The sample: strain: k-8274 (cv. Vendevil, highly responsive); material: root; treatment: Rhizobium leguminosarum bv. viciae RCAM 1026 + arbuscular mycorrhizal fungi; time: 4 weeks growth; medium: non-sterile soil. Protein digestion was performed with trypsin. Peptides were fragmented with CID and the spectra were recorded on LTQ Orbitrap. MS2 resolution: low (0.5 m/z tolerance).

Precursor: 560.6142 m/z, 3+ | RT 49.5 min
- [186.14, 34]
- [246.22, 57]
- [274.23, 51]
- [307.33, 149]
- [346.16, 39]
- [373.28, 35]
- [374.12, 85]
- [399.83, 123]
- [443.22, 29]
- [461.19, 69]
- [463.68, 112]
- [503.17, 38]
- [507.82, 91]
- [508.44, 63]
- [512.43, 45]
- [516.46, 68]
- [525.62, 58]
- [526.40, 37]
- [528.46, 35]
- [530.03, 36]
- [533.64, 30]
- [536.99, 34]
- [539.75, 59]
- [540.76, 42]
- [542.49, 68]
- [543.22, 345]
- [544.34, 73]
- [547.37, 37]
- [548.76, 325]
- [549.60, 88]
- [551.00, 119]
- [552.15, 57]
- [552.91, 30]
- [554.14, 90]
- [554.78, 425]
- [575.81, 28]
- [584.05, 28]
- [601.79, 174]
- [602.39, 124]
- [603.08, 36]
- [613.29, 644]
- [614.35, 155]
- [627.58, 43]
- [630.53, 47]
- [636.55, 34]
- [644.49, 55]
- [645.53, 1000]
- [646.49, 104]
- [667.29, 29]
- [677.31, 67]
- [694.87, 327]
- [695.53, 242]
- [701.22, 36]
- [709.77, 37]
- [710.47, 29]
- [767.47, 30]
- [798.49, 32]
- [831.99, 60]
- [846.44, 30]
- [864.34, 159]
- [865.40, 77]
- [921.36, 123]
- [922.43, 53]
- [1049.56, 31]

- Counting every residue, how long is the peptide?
  16 residues.

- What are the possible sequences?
  QYVSSTSEGKPASNPK 99%

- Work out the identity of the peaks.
  645.53,y13²⁺
613.29,y6
554.78,prec-H2O³⁺
694.87,y14²⁺
601.79,y12²⁺
864.34,b8-H2O
614.35,y6 iso1
307.33,y6²⁺
921.36,b9-H2O
399.83,y8²⁺
463.68,y14³⁺
507.82,y10²⁺
374.12,b3-NH3
516.46,y5
922.43,b9-H2O iso1
373.28,b3-H2O
798.49,y8

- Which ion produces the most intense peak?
  m/z 645.53 = y13²⁺; the last 13 residues (SSTSEGKPASNPK), charge 2+.

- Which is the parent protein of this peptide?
  Acyl-CoA dehydrogenase ibr3 (KIW84_014321, A0A9D5BMW5, Pisum sativum), residues 209 to 224.

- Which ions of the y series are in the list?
  y5, y6, y8, y10, y12, y13 and y14.